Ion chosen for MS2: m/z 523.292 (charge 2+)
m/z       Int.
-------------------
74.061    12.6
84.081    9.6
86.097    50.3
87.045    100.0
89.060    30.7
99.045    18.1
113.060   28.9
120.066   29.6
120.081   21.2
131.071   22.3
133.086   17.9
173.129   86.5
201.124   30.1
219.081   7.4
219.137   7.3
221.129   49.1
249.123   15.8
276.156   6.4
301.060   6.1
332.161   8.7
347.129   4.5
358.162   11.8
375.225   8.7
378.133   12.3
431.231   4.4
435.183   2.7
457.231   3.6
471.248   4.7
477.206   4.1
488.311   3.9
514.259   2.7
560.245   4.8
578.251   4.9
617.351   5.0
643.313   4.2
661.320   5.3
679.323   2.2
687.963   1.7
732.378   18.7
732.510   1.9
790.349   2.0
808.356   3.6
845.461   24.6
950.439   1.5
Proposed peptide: SLIDEIVEK (confidence 99%)
Mods: none
Molecular formula: C46H80N10O17
Cleavages seen: 6 of 8
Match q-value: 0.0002
Neutral mass: 1044.569 Da
Residues the ladder does not order: S1-L2, E8-K9
Annotation: Imm-K-NH3 = 84.081, Imm-L/I = 86.097, a2 = 173.129, b2 = 201.124, y2 = 276.156, int. IDE = 358.162, y3 = 375.225, int. DEIV = 457.231, int. LIDE = 471.248, y4 = 488.311, y5 = 617.351, y6 = 732.378, y7 = 845.461

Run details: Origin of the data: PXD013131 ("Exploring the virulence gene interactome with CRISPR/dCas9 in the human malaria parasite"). The origin of the sample is Plasmodium falciparum 3D7. Proteolysis: trypsin. The instrument was Q Exactive HF-X, and the fragmentation method was HCD.